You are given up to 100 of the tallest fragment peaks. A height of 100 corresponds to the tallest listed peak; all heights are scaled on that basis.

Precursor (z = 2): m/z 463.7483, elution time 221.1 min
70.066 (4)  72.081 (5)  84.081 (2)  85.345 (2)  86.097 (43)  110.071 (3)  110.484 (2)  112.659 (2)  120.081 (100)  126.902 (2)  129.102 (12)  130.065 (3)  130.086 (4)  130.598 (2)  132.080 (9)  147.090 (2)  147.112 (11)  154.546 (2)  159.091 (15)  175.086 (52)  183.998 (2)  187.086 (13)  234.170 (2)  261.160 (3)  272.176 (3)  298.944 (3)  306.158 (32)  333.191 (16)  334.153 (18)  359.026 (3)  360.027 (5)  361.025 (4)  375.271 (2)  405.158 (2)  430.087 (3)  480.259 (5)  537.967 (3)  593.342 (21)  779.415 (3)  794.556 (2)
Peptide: FWLFWK [uncertain]; alternatively FWIFWK [uncertain]
I/L variants: identical fragment masses.
Observed mass: 925.482 Da
Fragment annotation, assuming the first: y_1+ = 147.112 | y_2+ = 333.191 | y_3+ = 480.259 | y_4+ = 593.342 | y_5+ = 779.415 | b_2+ = 334.153 | y_1-H2O+ = 129.102 | y_1-NH3+ = 130.086 | a_2+ = 306.158 | internal LF = 261.160 | immonium K-NH3 = 84.081 | immonium L/I = 86.097 | immonium F = 120.081 | immonium W = 159.091

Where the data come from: The sample comes from Homo sapiens. Sample details: material: glioblastoma cell line cells. Dissociation method: HCD.